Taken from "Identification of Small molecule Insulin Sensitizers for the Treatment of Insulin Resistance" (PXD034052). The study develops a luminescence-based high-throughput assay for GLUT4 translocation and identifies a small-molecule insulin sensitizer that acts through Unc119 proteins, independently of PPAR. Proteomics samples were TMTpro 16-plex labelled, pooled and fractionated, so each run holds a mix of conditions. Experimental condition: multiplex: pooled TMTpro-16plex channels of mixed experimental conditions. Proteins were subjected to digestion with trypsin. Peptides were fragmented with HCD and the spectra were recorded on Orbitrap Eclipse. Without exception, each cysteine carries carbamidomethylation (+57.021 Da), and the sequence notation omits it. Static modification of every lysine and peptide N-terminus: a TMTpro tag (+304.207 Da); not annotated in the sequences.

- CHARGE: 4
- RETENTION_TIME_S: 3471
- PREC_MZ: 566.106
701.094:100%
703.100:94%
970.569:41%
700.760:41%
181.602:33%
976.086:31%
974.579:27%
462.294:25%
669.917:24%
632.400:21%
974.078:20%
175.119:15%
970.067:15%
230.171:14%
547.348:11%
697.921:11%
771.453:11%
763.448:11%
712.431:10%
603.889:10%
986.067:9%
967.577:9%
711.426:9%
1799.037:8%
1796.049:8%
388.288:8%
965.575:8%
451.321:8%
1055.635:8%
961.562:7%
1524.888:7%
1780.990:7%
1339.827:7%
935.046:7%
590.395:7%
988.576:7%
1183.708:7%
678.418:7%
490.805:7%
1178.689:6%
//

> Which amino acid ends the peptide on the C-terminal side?
That is arginine (R).

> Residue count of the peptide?
A total of 12 residues.

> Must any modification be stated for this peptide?
No modifications to list.

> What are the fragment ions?
175.119 y1
1055.635 y6
669.917 y9++
1524.888 y11
462.294 b3++
490.805 b4++
547.348 b5++
603.889 b6++
632.400 b7++
697.921 b8++
771.453 b9++
590.395 y2-NH3

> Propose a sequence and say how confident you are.
KADGLLGMFLKR
Chance of being right: 99%

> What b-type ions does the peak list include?
b3, b4, b5, b6, b7, b8 and b9.

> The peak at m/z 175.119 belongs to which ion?
m/z 175.119 = y1; the last residue (R), charge 1+.

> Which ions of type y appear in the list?
y1, y6, y9 and y11.